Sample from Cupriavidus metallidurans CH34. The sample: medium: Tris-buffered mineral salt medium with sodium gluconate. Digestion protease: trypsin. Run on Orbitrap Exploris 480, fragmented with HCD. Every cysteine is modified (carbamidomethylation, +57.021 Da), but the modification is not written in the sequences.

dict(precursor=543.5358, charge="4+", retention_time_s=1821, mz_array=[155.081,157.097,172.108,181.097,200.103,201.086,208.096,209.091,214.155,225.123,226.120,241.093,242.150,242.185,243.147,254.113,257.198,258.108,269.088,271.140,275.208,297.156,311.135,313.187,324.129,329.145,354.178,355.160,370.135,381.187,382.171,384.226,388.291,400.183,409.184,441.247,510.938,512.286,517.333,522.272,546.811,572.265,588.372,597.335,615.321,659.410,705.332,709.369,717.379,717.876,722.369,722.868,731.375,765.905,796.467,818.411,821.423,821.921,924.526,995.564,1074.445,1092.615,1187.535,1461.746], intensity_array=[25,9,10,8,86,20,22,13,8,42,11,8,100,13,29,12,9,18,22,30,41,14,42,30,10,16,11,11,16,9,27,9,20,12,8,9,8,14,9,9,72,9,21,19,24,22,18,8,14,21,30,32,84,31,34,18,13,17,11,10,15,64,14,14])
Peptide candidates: {"LQAAGAEPS[Dehydrated]GNTPAQHAAEIKK": "moderate, 75%", "LQAAGAEPSGNT[Dehydrated]PAQHAAEIKK": "very weak, 10%"}
These differ only in where the modification sits.
Organism: Cupriavidus metallidurans; Measured neutral mass: 2170.114 Da
Fragment matches, assuming the first: y2 = 275.208, y3 = 388.291, y4 = 517.333, y5 = 588.372, y6 = 659.410, y7 = 796.467, y8 = 924.526, y9 = 995.564, y10 = 1092.615, y10^2+ = 546.811, y11^2+ = 597.335, y14^2+ = 717.379, y15^2+ = 765.905, y15^3+ = 510.938, b2 = 242.150, b3 = 313.187, b4 = 384.226, b5 = 441.247, b6 = 512.286, y2-18 = 257.198, y16-18^2+ = 821.423, b2-17 = 225.123, a2 = 214.155, int. QA-28 = 172.108, int. QA = 200.103, int. AE = 201.086, int. S[Dehydrated]GN = 241.093, int. IK = 242.185, int. GAE = 258.108, int. QAA = 271.140, int. PAQ = 297.156, int. AGAE = 329.145, int. GAEP = 355.160, int. HAAE = 409.184, y14^2+ iso1 = 717.876, y16-18^2+ iso1 = 821.921